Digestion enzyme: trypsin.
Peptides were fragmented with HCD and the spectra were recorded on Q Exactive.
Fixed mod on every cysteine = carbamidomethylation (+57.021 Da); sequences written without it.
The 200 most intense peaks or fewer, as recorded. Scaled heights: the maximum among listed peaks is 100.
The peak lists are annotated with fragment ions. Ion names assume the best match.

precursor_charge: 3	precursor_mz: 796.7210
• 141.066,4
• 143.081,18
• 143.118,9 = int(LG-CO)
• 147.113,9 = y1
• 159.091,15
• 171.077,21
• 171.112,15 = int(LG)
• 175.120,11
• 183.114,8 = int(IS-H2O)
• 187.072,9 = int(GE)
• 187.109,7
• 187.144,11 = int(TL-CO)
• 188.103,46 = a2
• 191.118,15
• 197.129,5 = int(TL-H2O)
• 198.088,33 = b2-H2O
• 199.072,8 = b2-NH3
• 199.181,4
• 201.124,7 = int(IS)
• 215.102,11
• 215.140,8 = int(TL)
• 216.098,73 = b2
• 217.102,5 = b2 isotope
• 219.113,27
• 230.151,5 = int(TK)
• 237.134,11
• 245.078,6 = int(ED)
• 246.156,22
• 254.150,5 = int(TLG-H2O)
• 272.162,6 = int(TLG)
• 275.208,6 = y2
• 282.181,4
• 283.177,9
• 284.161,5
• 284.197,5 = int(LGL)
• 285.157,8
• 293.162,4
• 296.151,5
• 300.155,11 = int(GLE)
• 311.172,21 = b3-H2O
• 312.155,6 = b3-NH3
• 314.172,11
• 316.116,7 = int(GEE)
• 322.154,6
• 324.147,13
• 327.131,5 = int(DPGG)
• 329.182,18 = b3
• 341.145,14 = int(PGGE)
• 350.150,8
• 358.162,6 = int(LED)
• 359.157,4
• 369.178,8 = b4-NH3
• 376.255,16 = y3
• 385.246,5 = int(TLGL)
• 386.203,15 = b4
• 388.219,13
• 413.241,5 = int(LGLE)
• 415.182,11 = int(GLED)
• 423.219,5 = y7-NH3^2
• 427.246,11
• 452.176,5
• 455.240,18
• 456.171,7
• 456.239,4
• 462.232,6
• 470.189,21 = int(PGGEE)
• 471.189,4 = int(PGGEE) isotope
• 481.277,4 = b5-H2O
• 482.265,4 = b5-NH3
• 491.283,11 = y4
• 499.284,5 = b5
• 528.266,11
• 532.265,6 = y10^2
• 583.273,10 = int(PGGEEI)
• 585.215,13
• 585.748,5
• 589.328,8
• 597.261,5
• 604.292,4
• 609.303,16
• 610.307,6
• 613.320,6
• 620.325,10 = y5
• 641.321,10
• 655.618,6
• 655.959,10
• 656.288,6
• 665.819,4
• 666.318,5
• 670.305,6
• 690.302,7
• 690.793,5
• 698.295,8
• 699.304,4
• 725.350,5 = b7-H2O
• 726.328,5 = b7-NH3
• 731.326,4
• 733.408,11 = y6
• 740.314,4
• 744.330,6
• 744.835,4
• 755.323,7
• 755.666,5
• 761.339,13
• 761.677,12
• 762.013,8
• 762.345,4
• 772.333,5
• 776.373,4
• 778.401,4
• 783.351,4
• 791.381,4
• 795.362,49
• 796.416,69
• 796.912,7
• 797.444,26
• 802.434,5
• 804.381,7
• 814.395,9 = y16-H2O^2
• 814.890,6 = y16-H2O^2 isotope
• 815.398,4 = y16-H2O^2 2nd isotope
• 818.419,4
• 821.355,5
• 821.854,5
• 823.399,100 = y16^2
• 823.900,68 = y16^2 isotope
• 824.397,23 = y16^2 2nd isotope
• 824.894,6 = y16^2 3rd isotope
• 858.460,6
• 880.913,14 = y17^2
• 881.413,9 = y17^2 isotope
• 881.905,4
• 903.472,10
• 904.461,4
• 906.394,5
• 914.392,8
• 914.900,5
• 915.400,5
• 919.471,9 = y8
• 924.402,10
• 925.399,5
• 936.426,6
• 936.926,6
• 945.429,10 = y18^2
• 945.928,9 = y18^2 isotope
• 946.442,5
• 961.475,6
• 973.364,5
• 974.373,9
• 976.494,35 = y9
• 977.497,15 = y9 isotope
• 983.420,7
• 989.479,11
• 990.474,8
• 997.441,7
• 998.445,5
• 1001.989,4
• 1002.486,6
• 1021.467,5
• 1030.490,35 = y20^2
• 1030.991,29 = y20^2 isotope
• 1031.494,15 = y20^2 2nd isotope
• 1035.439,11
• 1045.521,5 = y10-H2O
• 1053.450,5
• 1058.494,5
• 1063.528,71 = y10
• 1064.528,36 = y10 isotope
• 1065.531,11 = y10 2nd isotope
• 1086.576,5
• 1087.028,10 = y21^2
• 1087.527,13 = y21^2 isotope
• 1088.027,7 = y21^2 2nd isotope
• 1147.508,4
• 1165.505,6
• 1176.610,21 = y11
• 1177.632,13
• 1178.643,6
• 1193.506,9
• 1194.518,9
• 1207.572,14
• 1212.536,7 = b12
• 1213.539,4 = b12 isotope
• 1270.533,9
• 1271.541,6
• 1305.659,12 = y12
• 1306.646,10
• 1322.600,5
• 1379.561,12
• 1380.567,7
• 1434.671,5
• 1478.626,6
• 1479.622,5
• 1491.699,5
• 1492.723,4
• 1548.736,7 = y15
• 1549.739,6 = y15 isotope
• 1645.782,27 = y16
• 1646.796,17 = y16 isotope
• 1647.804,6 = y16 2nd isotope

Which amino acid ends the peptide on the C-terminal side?
K = lysine.

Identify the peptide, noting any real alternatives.
NTLGLEDPGGEEISGGELEDTKK
How sure: 99%

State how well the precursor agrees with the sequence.
The calculated m/z is 796.7186, so the error is +3.0 ppm.

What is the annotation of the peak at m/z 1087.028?
At m/z 1087.028: y21^2, corresponding to the last 21 residues (LGLEDPGGEEISGGELEDTKK), charge 2+.

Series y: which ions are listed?
y1, y2, y3, y4, y5, y6, y8, y9, y10, y11, y12, y15, y16, y17, y18, y20 and y21.